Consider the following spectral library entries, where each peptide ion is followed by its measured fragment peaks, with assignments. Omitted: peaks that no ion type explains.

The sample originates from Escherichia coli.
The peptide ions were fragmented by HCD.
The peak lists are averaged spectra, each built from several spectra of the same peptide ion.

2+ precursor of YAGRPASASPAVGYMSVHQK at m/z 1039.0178
147.1123 (rel. 2)(y1) 185.0925 (rel. 5)(internal-SP) 207.1125 (rel. 3)(a2) 235.1075 (rel. 3)(b2) 237.1344 (rel. 4)(internal-VH) 257.1607 (rel. 19)(y2-H2O) 258.1444 (rel. 27)(y2-NH3) 266.1246 (rel. 41)(internal-HQ) 275.1712 (rel. 28)(y2) 324.1667 (rel. 4)(internal-SVH)
365.1933 (rel. 4)(internal-VHQ) 394.2200 (rel. 7)(y3-H2O) 395.2056 (rel. 4)(y3-NH3) 420.2352 (rel. 3)(a4) 431.2048 (rel. 4)(b4-NH3) 448.2301 (rel. 39)(b4) 452.2254 (rel. 4)(internal-SVHQ) 511.2996 (rel. 15)(y4) 515.2604 (rel. 4)(b11²⁺) 564.7942 (rel. 6)(b12²⁺)
593.3048 (rel. 15)(b13²⁺) 598.3309 (rel. 25)(y5) 616.3208 (rel. 5)(b6) 674.8363 (rel. 15)(b14²⁺) 703.3529 (rel. 3)(b7) 729.3721 (rel. 15)(y6) 740.3567 (rel. 6)(b15²⁺) 774.3887 (rel. 11)(b8) 774.8662 (rel. 14)(b16-H2O²⁺) 783.8719 (rel. 8)(b16²⁺)
815.4075 (rel. 5)(y16²⁺) 824.4031 (rel. 6)(b17-H2O²⁺) 833.4201 (rel. 6)(a9) 861.4214 (rel. 29)(b9) 892.4352 (rel. 7)(y7) 893.4375 (rel. 7)(y7+i) 901.9362 (rel. 60)(b18²⁺) 921.9669 (rel. 9)(y18²⁺) 949.4562 (rel. 32)(y8) 965.9648 (rel. 78)(b19²⁺)
1001.5144 (rel. 5)(a11) 1029.5175 (rel. 18)(b11) 1030.0164 (rel. 43)(precursor-H2O²⁺) 1030.5096 (rel. 98)(precursor-NH3²⁺) 1048.5236 (rel. 8)(y9) 1100.5856 (rel. 16)(a12) 1128.5793 (rel. 42)(b12) 1185.6006 (rel. 17)(b13) 1216.6143 (rel. 21)(y11) 1303.6472 (rel. 9)(y12)
1320.6711 (rel. 8)(a14) 1348.6637 (rel. 18)(b14) 1374.6862 (rel. 4)(y13) 1451.7106 (rel. 12)(a15) 1461.7039 (rel. 7)(y14) 1479.7045 (rel. 23)(b15) 1538.7433 (rel. 7)(a16) 1548.7244 (rel. 5)(b16-H2O) 1566.7368 (rel. 20)(b16) 1629.8069 (rel. 23)(y16)
1637.8120 (rel. 66)(a17) 1665.8082 (rel. 100)(b17) 1774.8636 (rel. 5)(a18) 1802.8657 (rel. 27)(b18)
P(correct): 0.99

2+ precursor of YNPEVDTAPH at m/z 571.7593
84.0449 (rel. 7)(imm. E-H2O) 87.0558 (rel. 8)(imm. N) 102.0554 (rel. 8)(imm. E) 110.0716 (rel. 18)(imm. H) 136.0758 (rel. 100)(imm. Y) 156.0769 (rel. 27)(y1) 235.1192 (rel. 24)(y2-H2O) 250.1185 (rel. 11)(a2) 253.1296 (rel. 82)(y2) 261.0870 (rel. 22)(b2-NH3)
278.1136 (rel. 31)(b2) 324.1662 (rel. 7)(y3) 326.1727 (rel. 14)(internal-PEV) 424.2022 (rel. 5)(y8-H2O²⁺) 425.2147 (rel. 13)(y4) 433.2066 (rel. 49)(y8²⁺) 441.1982 (rel. 13)(internal-PEVD) 522.2305 (rel. 3)(y5-H2O) 540.2416 (rel. 17)(y5) 639.3101 (rel. 25)(y6)
750.3410 (rel. 4)(y7-H2O) 768.3531 (rel. 11)(y7) 865.4044 (rel. 29)(y8)
P(correct): 0.99